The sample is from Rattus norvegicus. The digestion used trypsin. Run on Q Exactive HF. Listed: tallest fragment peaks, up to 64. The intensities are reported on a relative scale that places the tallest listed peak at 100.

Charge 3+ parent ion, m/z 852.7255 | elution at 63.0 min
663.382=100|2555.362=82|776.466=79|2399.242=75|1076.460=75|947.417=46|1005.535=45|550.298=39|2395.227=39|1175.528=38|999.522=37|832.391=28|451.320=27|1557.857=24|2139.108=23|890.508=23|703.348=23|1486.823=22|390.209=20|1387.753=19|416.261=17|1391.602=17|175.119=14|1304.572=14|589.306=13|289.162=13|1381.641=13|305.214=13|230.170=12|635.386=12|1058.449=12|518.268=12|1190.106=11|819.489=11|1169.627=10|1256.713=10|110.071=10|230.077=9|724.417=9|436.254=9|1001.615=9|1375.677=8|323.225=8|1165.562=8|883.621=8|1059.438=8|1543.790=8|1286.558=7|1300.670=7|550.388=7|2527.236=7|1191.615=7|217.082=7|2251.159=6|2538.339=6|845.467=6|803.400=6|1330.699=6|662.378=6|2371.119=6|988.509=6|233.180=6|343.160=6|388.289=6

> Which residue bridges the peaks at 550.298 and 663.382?
Gap of 113.084 observed, consistent with residue mass 113.084 for leucine or isoleucine (L/I).

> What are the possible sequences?
#1 [+304.2071]-MNLLNDC[+57.0215]SEVEDENAQTGGR: near certain

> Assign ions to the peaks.
y1 = 175.119 | y3 = 289.162 | y4 = 390.209 | y5 = 518.268 | y6 = 589.306 | y7 = 703.348 | y8 = 832.391 | y9 = 947.417 | y10 = 1076.460 | y11 = 1175.528 | y12 = 1304.572 | y13 = 1391.602 | b1 = 436.254 | b2 = 550.298 | b3 = 663.382 | b4 = 776.466 | b5 = 890.508 | b6 = 1005.535 | b7 = 1165.562 | b9 = 1381.641 | y10-H2O = 1058.449 | y10-NH3 = 1059.438 | y12-H2O = 1286.558 | b6-NH3 = 988.509 | a3 = 635.386 | internal-SE = 217.082 | internal-ND = 230.077 | internal-LND = 343.160 | cleaved tag = 305.214

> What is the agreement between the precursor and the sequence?
The expected m/z is 852.7257, making the error -0.2 ppm.